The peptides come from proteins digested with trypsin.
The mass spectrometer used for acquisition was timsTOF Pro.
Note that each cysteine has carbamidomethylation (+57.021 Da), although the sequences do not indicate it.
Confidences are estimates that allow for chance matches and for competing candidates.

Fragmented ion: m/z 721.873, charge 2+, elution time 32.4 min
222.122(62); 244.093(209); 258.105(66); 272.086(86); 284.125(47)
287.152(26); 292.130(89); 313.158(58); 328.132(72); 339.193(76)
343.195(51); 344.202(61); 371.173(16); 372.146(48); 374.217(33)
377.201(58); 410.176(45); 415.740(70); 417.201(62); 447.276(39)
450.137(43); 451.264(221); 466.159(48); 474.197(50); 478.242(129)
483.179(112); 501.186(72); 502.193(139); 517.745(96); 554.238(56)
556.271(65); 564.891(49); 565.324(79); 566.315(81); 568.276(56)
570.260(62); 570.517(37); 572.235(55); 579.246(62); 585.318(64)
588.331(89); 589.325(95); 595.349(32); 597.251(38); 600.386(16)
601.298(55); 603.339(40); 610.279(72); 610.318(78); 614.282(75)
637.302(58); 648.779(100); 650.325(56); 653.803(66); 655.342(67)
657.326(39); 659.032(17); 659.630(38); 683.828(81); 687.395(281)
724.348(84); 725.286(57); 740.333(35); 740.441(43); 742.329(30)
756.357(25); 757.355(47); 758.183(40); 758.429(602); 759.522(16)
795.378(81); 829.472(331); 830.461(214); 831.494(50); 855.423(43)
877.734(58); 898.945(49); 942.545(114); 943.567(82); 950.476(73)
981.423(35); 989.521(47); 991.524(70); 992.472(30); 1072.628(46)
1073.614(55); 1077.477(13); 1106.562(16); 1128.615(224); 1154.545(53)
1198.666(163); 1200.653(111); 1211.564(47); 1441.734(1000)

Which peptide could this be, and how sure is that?
DQAGELAAVHIYR
Probability: 99%

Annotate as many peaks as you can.
y6 758.429; y7 829.472; y5 687.395; y10 1128.615; y3 451.264; b2 244.093; y8 942.545; b5-H2O 483.179; y4 588.331; b6 614.282; b5 501.186; y12-H2O++ 655.342; b4 372.146; b9 855.423; b6-NH3 597.251; b10 992.472; b8 756.357

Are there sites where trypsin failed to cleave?
No missed cleavages.

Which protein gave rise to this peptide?
3-demethoxyubiquinol 3-hydroxylase (coq7, A0A0H3C8N7), residues 25 to 37.

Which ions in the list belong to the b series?
b2, b4, b5, b6, b8, b9 and b10.